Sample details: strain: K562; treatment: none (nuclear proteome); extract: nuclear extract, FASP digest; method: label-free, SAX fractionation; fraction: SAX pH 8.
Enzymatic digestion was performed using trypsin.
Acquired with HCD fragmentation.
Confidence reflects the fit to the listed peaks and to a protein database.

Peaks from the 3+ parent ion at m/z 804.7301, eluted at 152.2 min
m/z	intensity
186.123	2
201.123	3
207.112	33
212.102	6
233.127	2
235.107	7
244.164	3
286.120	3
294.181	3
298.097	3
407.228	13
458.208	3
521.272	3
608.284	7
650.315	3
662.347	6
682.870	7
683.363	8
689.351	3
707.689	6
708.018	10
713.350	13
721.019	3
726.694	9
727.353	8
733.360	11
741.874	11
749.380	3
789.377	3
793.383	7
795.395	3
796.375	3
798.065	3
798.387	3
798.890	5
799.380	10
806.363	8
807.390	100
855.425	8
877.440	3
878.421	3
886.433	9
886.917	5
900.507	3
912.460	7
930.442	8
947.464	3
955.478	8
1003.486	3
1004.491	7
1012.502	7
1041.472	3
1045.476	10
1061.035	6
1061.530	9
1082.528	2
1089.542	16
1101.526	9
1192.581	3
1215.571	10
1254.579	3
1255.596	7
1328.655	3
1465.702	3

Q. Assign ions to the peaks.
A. a2 = 207.112, b2 = 235.107, y3 = 407.228, y4 = 521.272, y5 = 650.315, y18^3 = 707.689, y18^3 M+1 = 708.018, y19^3 = 726.694, y12^2 = 733.360, y6 = 749.380, y13^2 = 798.890, y14^2 = 855.425, y7 = 877.440, b9-NH3 = 930.442, b9 = 947.464, y16^2 = 955.478, b18^2 = 1003.486, y17^2 = 1012.502, y18^2 = 1061.035, y18^2 M+1 = 1061.530, y19^2 = 1089.542, y9 = 1101.526, y11 = 1328.655, y12 = 1465.702

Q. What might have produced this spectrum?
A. SFGPNSLLMHQVSHQVENPYK (99%)